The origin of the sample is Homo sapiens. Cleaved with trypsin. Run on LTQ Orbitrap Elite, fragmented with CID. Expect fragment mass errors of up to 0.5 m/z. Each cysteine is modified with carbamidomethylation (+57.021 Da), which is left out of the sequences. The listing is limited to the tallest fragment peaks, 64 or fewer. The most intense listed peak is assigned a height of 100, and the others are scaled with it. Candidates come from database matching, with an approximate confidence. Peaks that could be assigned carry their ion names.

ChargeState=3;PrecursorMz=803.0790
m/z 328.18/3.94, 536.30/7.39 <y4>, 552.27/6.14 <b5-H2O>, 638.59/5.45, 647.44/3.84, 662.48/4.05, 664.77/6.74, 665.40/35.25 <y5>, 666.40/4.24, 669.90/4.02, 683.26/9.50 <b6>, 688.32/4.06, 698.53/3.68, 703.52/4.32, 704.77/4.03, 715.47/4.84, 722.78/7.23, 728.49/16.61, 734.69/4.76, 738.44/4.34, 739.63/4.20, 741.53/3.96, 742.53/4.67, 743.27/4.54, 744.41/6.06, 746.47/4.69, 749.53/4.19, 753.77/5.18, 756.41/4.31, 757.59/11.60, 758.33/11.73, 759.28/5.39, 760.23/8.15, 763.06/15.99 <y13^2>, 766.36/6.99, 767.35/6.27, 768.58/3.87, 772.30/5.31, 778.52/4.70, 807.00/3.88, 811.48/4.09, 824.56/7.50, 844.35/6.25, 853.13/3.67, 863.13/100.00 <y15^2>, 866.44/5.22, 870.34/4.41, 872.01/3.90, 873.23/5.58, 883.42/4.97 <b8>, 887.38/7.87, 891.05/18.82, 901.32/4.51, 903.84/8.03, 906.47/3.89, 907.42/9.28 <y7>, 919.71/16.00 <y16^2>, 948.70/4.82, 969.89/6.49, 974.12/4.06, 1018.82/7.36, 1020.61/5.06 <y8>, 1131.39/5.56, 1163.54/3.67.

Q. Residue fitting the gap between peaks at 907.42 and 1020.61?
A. The spacing of 113.19 matches leucine or isoleucine (L/I), whose residue mass is 113.08.

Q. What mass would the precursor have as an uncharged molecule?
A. 2406.215 Da = 3 × (m/z − 1.00728).

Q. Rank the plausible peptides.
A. (pyro)-QIPFTILSGDQGFLELENQFK
Chance of being right: 99%

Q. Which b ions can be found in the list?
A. b6 and b8.

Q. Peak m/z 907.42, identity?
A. m/z 907.42 corresponds to y7, i.e. the last 7 residues (ELENQFK), charge 1+.

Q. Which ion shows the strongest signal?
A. The m/z 863.13 peak is y15^2, meaning the last 15 residues (LSGDQGFLELENQFK), charge 2+.